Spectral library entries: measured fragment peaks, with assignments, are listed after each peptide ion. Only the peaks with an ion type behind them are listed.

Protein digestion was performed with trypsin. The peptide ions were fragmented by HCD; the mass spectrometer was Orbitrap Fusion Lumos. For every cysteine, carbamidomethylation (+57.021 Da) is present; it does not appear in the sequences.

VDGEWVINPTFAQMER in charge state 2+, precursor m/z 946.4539
120.081 3 imm. F
159.092 20 imm. W
175.119 10 y1
187.072 6 int GE
187.108 3 a2
215.103 7 b2
258.161 13 int WV-CO
272.125 10 b3
286.156 14 int WV
302.099 14 int DGE
304.163 3 y2
316.130 4 int EW
373.152 14 int GEW
373.174 6 a4
383.157 6 b4-H2O
399.240 3 int WVI
401.168 18 b4
435.203 5 y3
460.184 4 int AQME
472.221 9 int GEWV
488.179 24 int DGEW
559.253 16 a5
563.262 5 y4
569.237 10 b5-H2O
587.248 44 b5
634.300 12 y5
658.321 7 a6
668.305 5 b6-H2O
686.316 21 b6
781.373 8 y6
799.400 5 b7
882.414 5 y7
896.419 3 b8-NH3
913.443 3 b8
962.446 4 y8-NH3
979.469 100 y8
1076.490 5 y9-NH3
1093.511 86 y9
1206.595 75 y10
1305.663 26 y11
1491.743 6 y12
1492.745 7 y12 M+1
P(correct): 0.99

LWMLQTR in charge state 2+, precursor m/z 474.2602
84.045 5 imm. Q-NH3
86.097 85 imm. L/I
101.071 3 imm. Q
104.053 4 imm. M
159.092 15 imm. W
175.120 10 y1
217.137 3 int ML-CO
245.132 2 int ML
272.177 35 a2
276.168 3 y2
300.172 32 b2
387.200 2 y3-NH3
404.227 10 y3
409.207 6 y6-NH3++
431.213 2 b3
517.311 30 y4
631.326 2 y5-NH3
648.352 100 y5
834.430 16 y6
P(correct): 0.99